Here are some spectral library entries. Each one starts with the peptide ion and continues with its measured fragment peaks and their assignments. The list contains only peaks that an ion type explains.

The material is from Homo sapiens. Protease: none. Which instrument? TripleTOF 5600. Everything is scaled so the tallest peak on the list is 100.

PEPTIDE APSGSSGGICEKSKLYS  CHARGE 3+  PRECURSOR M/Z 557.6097
136.075 9 Y immonium
141.101 12 a2
169.096 9 b2
216.133 4 internal-KS
269.112 10 y2
597.326 7 y5
601.260 5 b8
725.422 6 y6
957.477 18 y8
1127.574 4 y10
1184.601 8 y11
1271.584 8 b14-H2O
1397.663 11 y14-H2O
1415.658 18 y14
1484.718 14 y15-H2O
1502.726 65 y15
1581.768 6 y16-H2O
1599.778 72 y16
1670.814 100 precursor
Certainty: secure

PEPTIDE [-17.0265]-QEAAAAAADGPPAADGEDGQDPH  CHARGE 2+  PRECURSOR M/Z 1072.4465
156.076 9 y1
235.119 23 y2-H2O
253.128 50 y2
312.119 59 b3
383.156 90 b4
454.196 100 b5
525.234 58 b6
553.242 17 y5
596.265 13 b7
854.333 21 y8
969.363 9 y9
1040.407 7 y10
1208.478 9 y12
1305.528 31 y13
1362.566 20 y14
1477.573 8 y15
Certainty: secure